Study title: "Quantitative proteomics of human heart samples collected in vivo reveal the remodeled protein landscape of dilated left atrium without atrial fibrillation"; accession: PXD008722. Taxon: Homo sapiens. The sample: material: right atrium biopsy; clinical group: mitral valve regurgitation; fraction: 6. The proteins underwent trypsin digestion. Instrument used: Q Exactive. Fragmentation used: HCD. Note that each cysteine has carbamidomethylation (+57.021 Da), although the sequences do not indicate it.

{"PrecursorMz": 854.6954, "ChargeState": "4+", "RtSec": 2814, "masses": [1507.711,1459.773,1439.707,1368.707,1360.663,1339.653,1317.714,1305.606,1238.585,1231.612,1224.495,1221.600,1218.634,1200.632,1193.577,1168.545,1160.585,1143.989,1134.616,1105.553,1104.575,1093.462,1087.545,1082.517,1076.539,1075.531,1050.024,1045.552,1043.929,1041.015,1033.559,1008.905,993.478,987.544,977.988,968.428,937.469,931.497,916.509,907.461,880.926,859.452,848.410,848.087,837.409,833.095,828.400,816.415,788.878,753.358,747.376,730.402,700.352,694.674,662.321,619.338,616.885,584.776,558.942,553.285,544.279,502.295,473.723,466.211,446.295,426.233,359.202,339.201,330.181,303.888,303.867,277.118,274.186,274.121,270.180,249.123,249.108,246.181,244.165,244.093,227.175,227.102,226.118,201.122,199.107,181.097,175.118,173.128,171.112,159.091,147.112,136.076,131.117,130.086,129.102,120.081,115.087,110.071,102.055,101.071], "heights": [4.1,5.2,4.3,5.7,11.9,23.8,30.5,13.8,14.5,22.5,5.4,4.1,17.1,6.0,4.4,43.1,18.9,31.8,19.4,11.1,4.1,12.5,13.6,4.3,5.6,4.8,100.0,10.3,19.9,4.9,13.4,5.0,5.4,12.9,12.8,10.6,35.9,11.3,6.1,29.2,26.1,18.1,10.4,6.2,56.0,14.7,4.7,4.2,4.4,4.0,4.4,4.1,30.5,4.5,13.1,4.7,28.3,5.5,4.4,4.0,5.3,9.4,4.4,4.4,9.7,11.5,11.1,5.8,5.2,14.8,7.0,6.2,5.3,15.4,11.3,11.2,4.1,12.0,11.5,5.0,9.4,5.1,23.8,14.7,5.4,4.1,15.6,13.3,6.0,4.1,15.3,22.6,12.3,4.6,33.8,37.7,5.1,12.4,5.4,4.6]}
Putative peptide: SSSLPHANLPTLVPQLSPSALHPHCGSGTLPSR
Chance of being right: 90%
Competing matches: -
Formula: C148H239N45O46S
Error: +1.7 ppm
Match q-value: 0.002
Protein's organism: Homo sapiens
Precursor neutral mass: 3414.752 Da
Residues whose order the peaks leave open: S1-A7, N8-L9, P10-T11, P14-Q15, S19-L21, P23-L30, P31-S32
Labelled peaks:
  101.07 Imm-Q
  110.07 Imm-H
  175.12 y1
  244.09 b3-H2O
  339.20 int PQL
  359.20 y3
  426.23 int NLPT
  544.28 b11-H2O++
  553.29 b11++
  584.78 y11++
  662.32 b7-H2O
  700.35 y20+++
  788.88 y15++
  828.40 y16-H2O++
  837.41 y16++
  880.93 y17++
  907.46 b9
  937.47 y18++
  1041.02 y20-H2O++
  1050.02 y20++
  1087.55 b11-H2O
  1105.55 b11
  1168.55 y11
  1200.63 b12-H2O
  1218.63 b12
  1305.61 y12
  1317.71 b13
  1368.71 y26++
Probably mixed in: DRM(+15.99)VNSNLASVEELKEIDVEVR [z=3] - y2 274.19, y4 502.30, y6 730.40, y7 859.45, y8 987.54